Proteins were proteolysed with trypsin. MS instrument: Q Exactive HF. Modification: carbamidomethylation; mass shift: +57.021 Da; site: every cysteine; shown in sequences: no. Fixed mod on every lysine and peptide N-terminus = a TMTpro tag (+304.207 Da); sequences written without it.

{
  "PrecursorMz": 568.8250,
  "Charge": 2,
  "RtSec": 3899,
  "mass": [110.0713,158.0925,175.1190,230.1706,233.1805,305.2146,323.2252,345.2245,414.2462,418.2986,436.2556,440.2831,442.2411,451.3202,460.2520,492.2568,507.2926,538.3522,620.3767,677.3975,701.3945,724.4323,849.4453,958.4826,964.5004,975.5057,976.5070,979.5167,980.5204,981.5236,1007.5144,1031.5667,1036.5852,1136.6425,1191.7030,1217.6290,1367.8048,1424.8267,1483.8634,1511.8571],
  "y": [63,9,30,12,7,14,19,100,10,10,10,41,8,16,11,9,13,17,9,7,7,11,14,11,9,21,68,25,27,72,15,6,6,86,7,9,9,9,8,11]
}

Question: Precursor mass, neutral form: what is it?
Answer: 1135.635 Da; that is (m/z − 1.00728) times 2.

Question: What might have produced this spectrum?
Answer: MALGN(deam)GLR
How sure: almost certain
Could also be: -

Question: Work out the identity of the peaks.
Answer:
  345.2245 y3
  1136.6425 prec
  175.1190 y1
  305.2146 tag ion
  849.4453 b6
  507.2926 b2
  460.2520 y4
  436.2556 b1
  620.3767 b3
  158.0925 y1-NH3
  442.2411 y4-H2O
  701.3945 y7
  677.3975 b4

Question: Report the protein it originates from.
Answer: Arachidonate--CoA ligase (Slc27a4, A6JTS4), residues 357 to 364.